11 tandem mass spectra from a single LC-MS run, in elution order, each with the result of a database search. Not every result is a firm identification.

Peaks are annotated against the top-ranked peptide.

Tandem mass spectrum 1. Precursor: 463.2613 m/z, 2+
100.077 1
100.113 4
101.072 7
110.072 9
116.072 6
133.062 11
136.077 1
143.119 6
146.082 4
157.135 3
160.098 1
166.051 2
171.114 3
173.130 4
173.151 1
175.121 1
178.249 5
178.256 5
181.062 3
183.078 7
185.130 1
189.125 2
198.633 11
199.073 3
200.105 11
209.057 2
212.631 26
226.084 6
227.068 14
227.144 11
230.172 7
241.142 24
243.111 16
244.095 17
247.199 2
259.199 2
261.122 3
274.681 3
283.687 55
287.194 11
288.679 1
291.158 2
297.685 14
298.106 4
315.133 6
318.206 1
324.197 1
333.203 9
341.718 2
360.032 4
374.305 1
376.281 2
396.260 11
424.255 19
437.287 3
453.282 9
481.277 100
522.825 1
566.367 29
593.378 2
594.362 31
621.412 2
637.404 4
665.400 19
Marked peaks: 133.062 (y1), 261.122 (y2), 287.194 (b1), 424.255 (b2), 481.277 (b3), 594.362 (b4), 297.685 (b4²⁺), 665.400 (b5), 333.203 (b5²⁺), 243.111 (y2-H2O), 244.095 (y2-NH3), 315.133 (y3-NH3), 288.679 (b4-H2O²⁺), 324.197 (b5-H2O²⁺), 259.199 (a1), 396.260 (a2), 453.282 (a3), 566.367 (a4), 637.404 (a5), 143.119 (GI-CO internal), 157.135 (IA-CO internal), 171.114 (GI internal), 185.130 (IA internal), 200.105 (AQ internal), 101.072 (imm. Q), 110.072 (imm. H), 230.172 (whole tag)
Assignment: (tmt)-GHGIAQN (prob. 0.98)
Modifications: a TMT 6/10/11-plex tag on the N-terminus
Monoisotopic mass: 924.4980 Da
Measured neutral mass: 924.508 Da
Order taken from the database: none

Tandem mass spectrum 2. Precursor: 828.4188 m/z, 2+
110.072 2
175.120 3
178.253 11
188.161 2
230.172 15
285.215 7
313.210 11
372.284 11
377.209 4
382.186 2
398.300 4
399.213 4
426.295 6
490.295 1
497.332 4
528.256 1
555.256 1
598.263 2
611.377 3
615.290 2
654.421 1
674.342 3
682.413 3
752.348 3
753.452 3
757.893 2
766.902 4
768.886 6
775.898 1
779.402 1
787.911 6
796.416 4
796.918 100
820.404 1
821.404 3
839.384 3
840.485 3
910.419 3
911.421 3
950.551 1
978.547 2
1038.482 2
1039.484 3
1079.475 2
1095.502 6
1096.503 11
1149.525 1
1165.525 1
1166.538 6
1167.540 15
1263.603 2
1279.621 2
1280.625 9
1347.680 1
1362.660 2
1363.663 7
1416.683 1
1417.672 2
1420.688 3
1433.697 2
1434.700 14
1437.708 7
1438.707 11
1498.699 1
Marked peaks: 175.120 (y1), 399.213 (y3), 528.256 (y4), 615.290 (y5), 752.348 (y6), 839.384 (y7), 910.419 (y8), 1038.482 (y10), 1095.502 (y11), 1166.538 (y12), 1279.621 (y13), 377.209 (b1), 490.295 (b2), 382.186 (y3-NH3), 598.263 (y5-NH3), 426.295 (b2-CH4SO), 497.332 (b3-CH4SO), 611.377 (b5-CH4SO), 682.413 (b6-CH4SO), 753.452 (b7-CH4SO), 840.485 (b8-CH4SO), 796.416 (prec-CH4SO²⁺), 110.072 (imm. H), 230.172 (whole tag)
Assignment: (tmt)-M(ox)IAGGAASHSEH(ox)AR (prob. 0.40)
Measured neutral mass: 1654.823 Da

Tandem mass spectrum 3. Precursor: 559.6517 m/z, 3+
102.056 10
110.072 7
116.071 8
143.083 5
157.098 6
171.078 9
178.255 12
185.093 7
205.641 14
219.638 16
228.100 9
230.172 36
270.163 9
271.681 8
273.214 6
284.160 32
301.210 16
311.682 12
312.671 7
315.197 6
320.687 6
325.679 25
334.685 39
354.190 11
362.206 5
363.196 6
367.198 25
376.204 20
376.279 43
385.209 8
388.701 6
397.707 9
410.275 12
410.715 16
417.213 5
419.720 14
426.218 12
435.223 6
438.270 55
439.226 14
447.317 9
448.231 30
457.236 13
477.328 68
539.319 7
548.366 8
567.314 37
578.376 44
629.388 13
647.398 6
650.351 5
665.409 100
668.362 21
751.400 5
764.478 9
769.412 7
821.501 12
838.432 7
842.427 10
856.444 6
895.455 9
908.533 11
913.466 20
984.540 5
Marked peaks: 376.279 (y1), 477.328 (y2), 578.376 (y3), 665.409 (y4), 764.478 (y5), 821.501 (y6), 908.533 (y7), 301.210 (b1), 438.270 (b2), 219.638 (b2²⁺), 567.314 (b3), 284.160 (b3²⁺), 668.362 (b4), 334.685 (b4²⁺), 769.412 (b5), 385.209 (b5²⁺), 856.444 (b6), 913.466 (b7), 457.236 (b7²⁺), 647.398 (y4-H2O), 650.351 (b4-H2O), 325.679 (b4-H2O²⁺), 751.400 (b5-H2O), 376.204 (b5-H2O²⁺), 838.432 (b6-H2O), 419.720 (b6-H2O²⁺), 895.455 (b7-H2O), 448.231 (b7-H2O²⁺), 273.214 (a1), 410.275 (a2), 539.319 (a3), 157.098 (GV internal), 102.056 (imm. E), 110.072 (imm. H), 230.172 (whole tag)
Assignment: (tmt)-AHETTSGVSTTK(tmt) (prob. 0.99)
Modifications: a TMT 6/10/11-plex tag on the N-terminus and a TMT 6/10/11-plex tag on K12
Monoisotopic mass: 1675.9147 Da
Measured neutral mass: 1675.933 Da
Order taken from the database: none

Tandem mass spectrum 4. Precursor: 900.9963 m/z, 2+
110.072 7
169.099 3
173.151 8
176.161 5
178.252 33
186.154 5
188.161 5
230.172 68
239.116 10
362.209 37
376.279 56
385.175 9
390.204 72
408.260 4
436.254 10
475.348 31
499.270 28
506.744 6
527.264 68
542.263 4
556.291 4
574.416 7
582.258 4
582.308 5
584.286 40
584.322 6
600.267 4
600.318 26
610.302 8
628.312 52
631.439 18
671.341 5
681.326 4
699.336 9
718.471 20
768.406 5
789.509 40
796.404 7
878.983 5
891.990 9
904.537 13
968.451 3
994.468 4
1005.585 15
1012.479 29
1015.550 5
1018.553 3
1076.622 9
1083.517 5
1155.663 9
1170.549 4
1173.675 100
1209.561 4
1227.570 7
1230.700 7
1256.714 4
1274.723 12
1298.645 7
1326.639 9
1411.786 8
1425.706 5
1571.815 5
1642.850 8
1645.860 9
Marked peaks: 376.279 (y1), 475.348 (y2), 574.416 (y3), 631.439 (y4), 718.471 (y5), 789.509 (y6), 904.537 (y7), 1005.585 (y8), 1076.622 (y9), 1173.675 (y10), 1274.723 (y11), 1411.786 (y12), 390.204 (b1), 527.264 (b2), 628.312 (b3), 796.404 (b5), 1012.479 (b7), 506.744 (b7²⁺), 1083.517 (b8), 542.263 (b8²⁺), 1170.549 (b9), 1227.570 (b10), 1326.639 (b11), 1425.706 (b12), 1155.663 (y10-H2O), 1256.714 (y11-H2O), 610.302 (b3-H2O), 994.468 (b7-H2O), 1209.561 (b10-H2O), 362.209 (a1), 499.270 (a2), 600.318 (a3), 768.406 (a5), 1298.645 (a11), 891.990 (prec-H2O²⁺), 169.099 (PA internal), 239.116 (HT internal), 385.175 (PATD internal), 110.072 (imm. H), 230.172 (whole tag)
Assignment: (tmt)-C(cam)HTPATDASGVVK(tmt) (prob. 0.99)
Modifications: a TMT 6/10/11-plex tag on the N-terminus, carbamidomethylation on C1 and a TMT 6/10/11-plex tag on K13
Monoisotopic mass: 1799.9606 Da
Measured neutral mass: 1799.978 Da
Order taken from the database: none

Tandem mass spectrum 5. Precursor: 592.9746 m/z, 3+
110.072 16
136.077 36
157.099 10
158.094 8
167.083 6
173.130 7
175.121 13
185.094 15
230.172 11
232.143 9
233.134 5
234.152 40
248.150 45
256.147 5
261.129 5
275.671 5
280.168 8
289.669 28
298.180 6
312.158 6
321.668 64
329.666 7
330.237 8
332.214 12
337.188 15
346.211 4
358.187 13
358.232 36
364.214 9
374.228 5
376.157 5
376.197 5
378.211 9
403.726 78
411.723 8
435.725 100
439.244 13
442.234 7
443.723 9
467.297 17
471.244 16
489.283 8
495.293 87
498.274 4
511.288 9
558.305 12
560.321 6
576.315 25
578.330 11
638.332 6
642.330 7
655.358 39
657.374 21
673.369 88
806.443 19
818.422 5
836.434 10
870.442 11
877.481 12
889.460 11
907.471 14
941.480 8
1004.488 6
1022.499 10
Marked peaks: nothing assigned
Assignment: not identified
Measured neutral mass: 1775.902 Da

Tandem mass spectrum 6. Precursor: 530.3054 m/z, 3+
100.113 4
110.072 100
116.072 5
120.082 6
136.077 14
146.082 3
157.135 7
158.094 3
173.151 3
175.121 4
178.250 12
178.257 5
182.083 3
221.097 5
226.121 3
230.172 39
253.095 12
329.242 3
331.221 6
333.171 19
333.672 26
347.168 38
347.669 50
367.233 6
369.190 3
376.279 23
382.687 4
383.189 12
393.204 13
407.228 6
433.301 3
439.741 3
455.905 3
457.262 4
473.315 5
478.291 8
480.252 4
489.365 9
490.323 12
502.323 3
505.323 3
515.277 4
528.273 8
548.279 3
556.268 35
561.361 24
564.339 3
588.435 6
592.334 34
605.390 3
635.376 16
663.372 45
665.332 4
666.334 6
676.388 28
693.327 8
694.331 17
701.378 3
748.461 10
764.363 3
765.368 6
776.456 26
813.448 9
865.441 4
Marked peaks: 376.279 (y1), 490.323 (y2), 561.361 (y3), 676.388 (y4), 813.448 (y5), 407.228 (y5²⁺), 331.221 (b1), 478.291 (b2), 592.334 (b3), 663.372 (b4), 776.456 (b5), 457.262 (b6²⁺), 564.339 (a3), 635.376 (a4), 748.461 (a5), 253.095 (HD internal), 110.072 (imm. H), 120.082 (imm. F), 230.172 (whole tag)
Assignment: (tmt)-TFNALHDANK(tmt) (prob. 0.99)
Modifications: a TMT 6/10/11-plex tag on the N-terminus and a TMT 6/10/11-plex tag on K10
Monoisotopic mass: 1587.8775 Da
Measured neutral mass: 1587.894 Da
Order taken from the database: none

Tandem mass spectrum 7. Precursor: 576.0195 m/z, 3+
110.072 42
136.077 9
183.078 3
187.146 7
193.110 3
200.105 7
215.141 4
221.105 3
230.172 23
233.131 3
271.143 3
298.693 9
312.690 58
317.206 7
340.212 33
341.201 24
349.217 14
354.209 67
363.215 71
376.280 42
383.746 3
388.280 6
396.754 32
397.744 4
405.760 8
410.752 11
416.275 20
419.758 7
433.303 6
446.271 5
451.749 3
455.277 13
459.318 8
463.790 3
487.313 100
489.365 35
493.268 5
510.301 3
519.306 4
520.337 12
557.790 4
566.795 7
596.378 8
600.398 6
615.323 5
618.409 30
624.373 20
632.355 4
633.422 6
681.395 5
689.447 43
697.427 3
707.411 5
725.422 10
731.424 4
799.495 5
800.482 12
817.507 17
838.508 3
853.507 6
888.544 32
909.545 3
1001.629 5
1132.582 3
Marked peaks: 376.280 (y1), 489.365 (y2), 618.409 (y3), 689.447 (y4), 817.507 (y5), 888.544 (y6), 1001.629 (y7), 317.206 (b1), 416.275 (b2), 487.313 (b3), 624.373 (b4), 312.690 (b4²⁺), 725.422 (b5), 363.215 (b5²⁺), 838.508 (b6), 419.758 (b6²⁺), 909.545 (b7), 455.277 (b7²⁺), 519.306 (b8²⁺), 600.398 (y3-H2O), 799.495 (y5-H2O), 800.482 (y5-NH3), 707.411 (b5-H2O), 354.209 (b5-H2O²⁺), 410.752 (b6-H2O²⁺), 446.271 (b7-H2O²⁺), 510.301 (b8-H2O²⁺), 388.280 (a2), 459.318 (a3), 596.378 (a4), 697.427 (a5), 187.146 (TI-CO internal), 200.105 (AQ internal), 215.141 (TI internal), 271.143 (AQA internal), 110.072 (imm. H), 230.172 (whole tag)
Assignment: (tmt)-SVAHTIAQAELK(tmt) (prob. 0.99)
Modifications: a TMT 6/10/11-plex tag on the N-terminus and a TMT 6/10/11-plex tag on K12
Monoisotopic mass: 1725.0191 Da
Measured neutral mass: 1725.037 Da
Order taken from the database: none

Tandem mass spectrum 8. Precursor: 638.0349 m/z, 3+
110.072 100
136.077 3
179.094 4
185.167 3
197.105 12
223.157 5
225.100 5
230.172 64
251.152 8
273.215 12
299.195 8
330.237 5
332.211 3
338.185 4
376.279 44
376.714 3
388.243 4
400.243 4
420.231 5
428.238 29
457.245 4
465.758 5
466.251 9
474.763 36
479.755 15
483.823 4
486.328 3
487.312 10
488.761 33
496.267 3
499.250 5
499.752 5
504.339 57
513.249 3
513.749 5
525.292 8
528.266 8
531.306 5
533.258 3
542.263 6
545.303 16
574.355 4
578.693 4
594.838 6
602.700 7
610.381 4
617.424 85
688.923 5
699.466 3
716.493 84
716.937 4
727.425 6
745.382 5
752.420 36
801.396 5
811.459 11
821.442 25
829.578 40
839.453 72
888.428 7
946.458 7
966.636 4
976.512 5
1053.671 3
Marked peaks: 376.279 (y1), 504.339 (y2), 617.424 (y3), 716.493 (y4), 829.578 (y5), 966.636 (y6), 483.823 (y6²⁺), 1053.671 (y7), 745.382 (b4), 946.458 (b6), 542.263 (b7²⁺), 486.328 (y2-H2O), 487.312 (y2-NH3), 699.466 (y4-NH3), 533.258 (b7-H2O²⁺), 197.105 (SH-CO internal), 223.157 (HL-CO internal), 225.100 (SH internal), 251.152 (HL internal), 338.185 (SHL internal), 110.072 (imm. H), 230.172 (whole tag)
Assignment: (tmt)-C(cam)EP(ox)LNSHLVLQK(tmt) (prob. 0.70)
Measured neutral mass: 1911.083 Da

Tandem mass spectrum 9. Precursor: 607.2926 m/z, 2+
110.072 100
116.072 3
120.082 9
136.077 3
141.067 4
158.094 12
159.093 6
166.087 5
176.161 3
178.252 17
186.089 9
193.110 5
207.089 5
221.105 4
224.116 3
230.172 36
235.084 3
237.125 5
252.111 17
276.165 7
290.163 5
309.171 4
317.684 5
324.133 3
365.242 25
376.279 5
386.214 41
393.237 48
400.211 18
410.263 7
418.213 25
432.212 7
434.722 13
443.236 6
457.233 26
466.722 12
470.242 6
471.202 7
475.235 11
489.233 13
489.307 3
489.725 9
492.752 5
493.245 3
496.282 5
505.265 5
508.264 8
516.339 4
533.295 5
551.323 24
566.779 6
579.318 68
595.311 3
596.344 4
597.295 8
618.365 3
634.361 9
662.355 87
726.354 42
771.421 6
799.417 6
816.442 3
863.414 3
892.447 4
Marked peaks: 166.087 (y1), 237.125 (y2), 393.237 (b1), 579.318 (b2), 726.354 (b3), 863.414 (b4), 432.212 (b4²⁺), 489.233 (b5²⁺), 471.202 (y4-NH3), 662.355 (b3-CH4SO), 799.417 (b4-CH4SO), 365.242 (a1), 551.323 (a2), 158.094 (NA-CO internal), 186.089 (NA internal), 224.116 (HN-CO internal), 252.111 (HN internal), 110.072 (imm. H), 120.082 (imm. F), 136.077 (imm. Y), 159.093 (imm. W), 230.172 (whole tag)
Assignment: (tmt)-YWM(ox)HNAF (prob. 0.98)
Modifications: a TMT 6/10/11-plex tag on the N-terminus and oxidation on M3
Monoisotopic mass: 1212.5589 Da
Measured neutral mass: 1212.571 Da
Order taken from the database: none

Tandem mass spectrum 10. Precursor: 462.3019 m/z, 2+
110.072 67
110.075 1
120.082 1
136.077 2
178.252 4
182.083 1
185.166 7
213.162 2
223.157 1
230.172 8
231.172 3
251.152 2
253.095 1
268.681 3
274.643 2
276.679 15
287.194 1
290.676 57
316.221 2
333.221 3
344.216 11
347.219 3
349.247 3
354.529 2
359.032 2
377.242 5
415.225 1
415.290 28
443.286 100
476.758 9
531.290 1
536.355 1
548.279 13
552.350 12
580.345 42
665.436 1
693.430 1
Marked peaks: 231.172 (y2), 287.194 (b1), 344.216 (b2), 443.286 (b3), 580.345 (b4), 290.676 (b4²⁺), 693.430 (b5), 347.219 (b5²⁺), 213.162 (y2-H2O), 316.221 (a2), 415.290 (a3), 552.350 (a4), 665.436 (a5), 223.157 (HL-CO internal), 251.152 (HL internal), 110.072 (imm. H), 230.172 (whole tag)
Assignment: (tmt)-GGVHLVL (prob. 0.85)
Modifications: a TMT 6/10/11-plex tag on the N-terminus
Monoisotopic mass: 922.5803 Da
Measured neutral mass: 922.589 Da
Order taken from the database: V6-L7

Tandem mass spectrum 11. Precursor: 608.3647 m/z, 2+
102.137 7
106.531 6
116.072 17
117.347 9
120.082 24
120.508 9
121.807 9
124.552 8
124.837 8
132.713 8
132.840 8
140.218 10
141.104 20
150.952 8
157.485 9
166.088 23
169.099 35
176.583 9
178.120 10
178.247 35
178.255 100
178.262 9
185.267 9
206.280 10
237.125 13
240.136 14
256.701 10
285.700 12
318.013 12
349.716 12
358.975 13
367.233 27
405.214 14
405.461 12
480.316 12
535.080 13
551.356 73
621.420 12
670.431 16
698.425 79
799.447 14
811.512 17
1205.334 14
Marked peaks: 166.088 (y1), 237.125 (y2), 405.214 (y4), 367.233 (b1), 480.316 (b2), 551.356 (b3), 698.425 (b4), 349.716 (b4²⁺), 811.512 (b5), 670.431 (a4), 240.136 (PAA internal), 120.082 (imm. F)
Assignment: (tmt)-HLAFIPAAF (prob. 0.99)
Modifications: a TMT 6/10/11-plex tag on the N-terminus
Monoisotopic mass: 1214.7015 Da
Measured neutral mass: 1214.715 Da
Order taken from the database: P6-A7

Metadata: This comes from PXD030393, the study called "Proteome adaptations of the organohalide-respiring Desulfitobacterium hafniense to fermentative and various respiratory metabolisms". The biological source of the sample is Desulfitobacterium hafniense DCB-2. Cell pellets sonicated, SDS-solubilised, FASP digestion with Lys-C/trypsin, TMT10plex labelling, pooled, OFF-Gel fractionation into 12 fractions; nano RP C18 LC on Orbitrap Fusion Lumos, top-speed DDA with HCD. Sample details: strain: DCB-2; material: cells; extract: OFF-Gel peptide fraction; fraction: 09. Enzymatic digestion was performed using trypsin. Peptides were fragmented with HCD and the spectra were recorded on Orbitrap Fusion Lumos.